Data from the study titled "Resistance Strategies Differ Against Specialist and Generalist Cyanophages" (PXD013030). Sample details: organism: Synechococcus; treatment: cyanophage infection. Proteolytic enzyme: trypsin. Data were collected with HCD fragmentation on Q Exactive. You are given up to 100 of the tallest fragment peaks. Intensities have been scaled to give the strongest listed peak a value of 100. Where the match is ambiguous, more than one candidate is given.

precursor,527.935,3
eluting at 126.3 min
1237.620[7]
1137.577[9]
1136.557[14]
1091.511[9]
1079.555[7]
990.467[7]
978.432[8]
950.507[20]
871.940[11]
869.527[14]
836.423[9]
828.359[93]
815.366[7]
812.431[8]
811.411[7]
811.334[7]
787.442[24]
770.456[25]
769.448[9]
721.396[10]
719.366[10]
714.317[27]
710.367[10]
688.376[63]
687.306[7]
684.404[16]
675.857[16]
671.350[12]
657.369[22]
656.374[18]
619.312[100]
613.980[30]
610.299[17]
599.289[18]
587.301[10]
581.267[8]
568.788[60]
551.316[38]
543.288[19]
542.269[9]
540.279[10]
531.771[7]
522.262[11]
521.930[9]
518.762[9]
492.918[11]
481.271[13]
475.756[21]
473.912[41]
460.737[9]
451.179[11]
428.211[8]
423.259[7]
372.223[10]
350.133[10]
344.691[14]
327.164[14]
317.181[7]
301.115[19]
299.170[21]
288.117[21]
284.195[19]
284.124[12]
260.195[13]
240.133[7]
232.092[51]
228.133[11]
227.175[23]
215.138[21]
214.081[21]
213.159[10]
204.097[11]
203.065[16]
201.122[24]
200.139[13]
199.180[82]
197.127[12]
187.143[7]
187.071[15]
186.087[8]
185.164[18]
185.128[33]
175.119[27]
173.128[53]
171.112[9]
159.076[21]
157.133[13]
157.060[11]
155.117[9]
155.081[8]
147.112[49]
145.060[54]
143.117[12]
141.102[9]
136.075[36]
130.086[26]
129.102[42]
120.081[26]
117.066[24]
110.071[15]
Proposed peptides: {"SGSLTGEYVHGAYLK": 0.99}
Mods: none
Chemical formula: C71H108N18O23
Calculated monoisotopic mass: 1580.7835 Da
Intensity explained: 51%
Cleavages seen: 12 of 14
Residues the ladder does not order: S1-G2, G11-A12
Annotation:
147.11,y1
260.20,y2
423.26,y3
551.32,y5
688.38,y6
344.69,y6 2+
787.44,y7
950.51,y8
475.76,y8 2+
1079.56,y9
540.28,y9 2+
568.79,y10 2+
1237.62,y11
619.31,y11 2+
675.86,y12 2+
719.37,y13 2+
145.06,b2
232.09,b3
129.10,y1-H2O
130.09,y1-NH3
671.35,y6-NH3
710.37,y13-H2O 2+
214.08,b3-H2O
327.16,b4-H2O
428.21,b5-H2O
117.07,a2
204.10,a3
521.93,parent-H2O 3+
522.26,parent-NH3 3+
159.08,int. TG
173.13,int. SL-CO
187.07,int. GE
187.14,int. LT-CO
197.13,int. LT-H2O
201.12,int. SL
215.14,int. LT
288.12,int. TGE
350.13,int. GEY
451.18,int. TGEY
110.07,imm(H)
136.08,imm(Y)